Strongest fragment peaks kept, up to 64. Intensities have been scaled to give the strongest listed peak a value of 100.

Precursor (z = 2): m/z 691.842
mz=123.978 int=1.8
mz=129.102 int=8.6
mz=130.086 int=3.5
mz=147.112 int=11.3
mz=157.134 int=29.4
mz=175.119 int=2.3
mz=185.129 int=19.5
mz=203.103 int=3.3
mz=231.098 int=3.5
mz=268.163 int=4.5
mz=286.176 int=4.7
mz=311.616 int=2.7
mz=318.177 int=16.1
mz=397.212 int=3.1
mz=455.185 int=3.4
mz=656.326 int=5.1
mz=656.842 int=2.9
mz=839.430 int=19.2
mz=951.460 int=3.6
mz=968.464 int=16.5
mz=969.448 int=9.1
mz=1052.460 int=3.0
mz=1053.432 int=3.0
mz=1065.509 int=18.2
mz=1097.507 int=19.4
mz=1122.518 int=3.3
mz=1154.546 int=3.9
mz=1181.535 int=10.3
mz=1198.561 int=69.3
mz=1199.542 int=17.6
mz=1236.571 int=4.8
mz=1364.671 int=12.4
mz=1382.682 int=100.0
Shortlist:
  ALTEEGTLLDGNK plus a sodium ion in place of a proton (+21.982 Da), site not determined (0.90)
Protein match: Uncharacterized protein LOC113493678 isoform X1 (LOC113493678, A0A7E5VGM4)
Location: 155-167
Neutral mass: 1381.669 Da
Assigned peaks: {"1382.68": "prec", "1198.56": "y11", "157.13": "a2", "185.13": "b2", "1097.51": "y10", "839.43": "y8", "1065.51": "b10", "968.46": "y9", "318.18": "y3", "147.11": "y1", "1181.54": "y11-NH3", "129.10": "y1-H2O", "656.33": "y12²⁺", "1236.57": "b12", "286.18": "b3", "268.16": "b3-H2O", "130.09": "y1-NH3", "231.10": "TE internal", "455.19": "y4", "1122.52": "b11", "203.10": "TE-CO internal", "397.21": "b4-H2O"}

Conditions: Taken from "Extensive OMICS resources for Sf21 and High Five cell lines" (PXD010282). Organisms in this study: Spodoptera frugiperda and Trichoplusia ni. Conditions of this sample: strain: High Five; material: cells; extract: tryptic peptides, high pH reversed-phase prefractionated; method: MaxQuant Andromeda peak list, HCD FTMS. The sample was digested using trypsin. Note that fragments of known charge are reported as if singly charged.